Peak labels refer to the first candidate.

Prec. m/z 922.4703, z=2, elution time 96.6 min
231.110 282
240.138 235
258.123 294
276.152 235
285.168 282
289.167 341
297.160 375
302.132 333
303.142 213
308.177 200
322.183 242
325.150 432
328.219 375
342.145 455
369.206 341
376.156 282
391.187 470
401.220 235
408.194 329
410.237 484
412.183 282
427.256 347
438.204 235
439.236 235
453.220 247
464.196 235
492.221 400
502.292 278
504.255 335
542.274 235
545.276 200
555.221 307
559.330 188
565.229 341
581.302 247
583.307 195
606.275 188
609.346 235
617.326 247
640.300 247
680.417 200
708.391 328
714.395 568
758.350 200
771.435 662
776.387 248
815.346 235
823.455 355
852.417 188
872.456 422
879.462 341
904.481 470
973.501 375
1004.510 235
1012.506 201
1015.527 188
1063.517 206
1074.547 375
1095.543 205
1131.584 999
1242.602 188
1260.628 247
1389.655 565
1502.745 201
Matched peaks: 276.152 (y2+) | 391.187 (y3+) | 504.255 (y4+) | 714.395 (y6+) | 771.435 (y7+) | 872.456 (y8+) | 973.501 (y9+) | 1074.547 (y10+) | 1131.584 (y11+) | 1260.628 (y12+) | 1389.655 (y13+) | 1502.745 (y14+) | 1242.602 (y12-H2O+) | 325.150 (b4-NH3+) | 369.206 (TGPL internal)
Sequences that fit:
* IGNGLEEGTTTGPLIDEK (0.99)
Mods: none | Formula: C78H130N20O31 | Error: +2.7 ppm | Matched intensity: 32% | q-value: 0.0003 | Precursor neutral mass: 1842.926 Da

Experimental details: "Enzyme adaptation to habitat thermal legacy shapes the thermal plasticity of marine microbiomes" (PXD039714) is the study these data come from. The peptides come from proteins digested with trypsin. Source instrument: TripleTOF 5600.